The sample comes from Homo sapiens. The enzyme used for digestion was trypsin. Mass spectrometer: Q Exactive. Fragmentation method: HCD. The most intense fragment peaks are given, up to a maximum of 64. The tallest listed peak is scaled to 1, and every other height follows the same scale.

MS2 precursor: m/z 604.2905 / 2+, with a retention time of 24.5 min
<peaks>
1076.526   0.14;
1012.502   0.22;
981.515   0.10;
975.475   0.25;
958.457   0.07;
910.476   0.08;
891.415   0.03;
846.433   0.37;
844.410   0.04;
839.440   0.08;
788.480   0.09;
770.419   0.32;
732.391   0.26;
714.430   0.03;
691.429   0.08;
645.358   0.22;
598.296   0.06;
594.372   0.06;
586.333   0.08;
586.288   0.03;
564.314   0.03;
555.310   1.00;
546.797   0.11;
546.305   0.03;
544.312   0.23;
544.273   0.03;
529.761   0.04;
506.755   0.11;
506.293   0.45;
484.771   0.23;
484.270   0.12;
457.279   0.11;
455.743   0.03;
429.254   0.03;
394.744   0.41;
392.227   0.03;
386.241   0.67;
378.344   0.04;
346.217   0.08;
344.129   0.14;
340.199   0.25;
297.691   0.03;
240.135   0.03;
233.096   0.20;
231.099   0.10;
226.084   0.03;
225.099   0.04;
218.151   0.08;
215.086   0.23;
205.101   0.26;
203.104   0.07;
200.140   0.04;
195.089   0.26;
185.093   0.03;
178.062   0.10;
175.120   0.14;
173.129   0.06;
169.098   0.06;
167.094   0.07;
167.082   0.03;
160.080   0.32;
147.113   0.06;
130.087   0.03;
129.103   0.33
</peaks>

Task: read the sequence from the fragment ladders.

With m/z 604.2905 and charge 2+, the precursor has a neutral mass of 1206.566 Da.

From the C-terminus, the y series, with water plus one proton (19.018) as its origin:
y1 147.113: +128.095 = K
y2 218.151: +71.038 = A
y4 386.241: +168.090 = a gap (could be A + P, in either order)
y5 457.279: +71.038 = A
y6 544.312: +87.033 = S
y7 645.358: +101.046 = T
y8 732.391: +87.033 = S
y9 846.433: +114.042 = N
y10 975.475: +129.042 = E
y11 1076.526: +101.051 = T
End of the y ladder to MH+: 131.05 = M

These singly charged ions give only part of the sequence: MTENSTSA<gap 168.090>AK.

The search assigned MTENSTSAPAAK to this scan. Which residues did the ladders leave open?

- PA: calculated 168.090, observed 168.090
Calculated mass 1206.555 Da; observed 1206.566 Da.

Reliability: 90%
Annotation: [(129.103, "y(1)-H2O+"), (130.087, "y(1)-NH3+"), (147.113, "y(1)+"), (200.140, "y(2)-H2O+"), (205.101, "a(2)+"), (215.086, "b(2)-H2O+"), (218.151, "y(2)+"), (233.096, "b(2)+"), (240.135, "internal-APA"), (344.129, "b(3)-H2O+"), (386.241, "y(4)+"), (457.279, "y(5)+"), (529.761, "y(11)-H2O++"), (544.312, "y(6)+"), (645.358, "y(7)+"), (732.391, "y(8)+"), (846.433, "y(9)+"), (958.457, "y(10)-NH3+"), (975.475, "y(10)+"), (1076.526, "y(11)+")]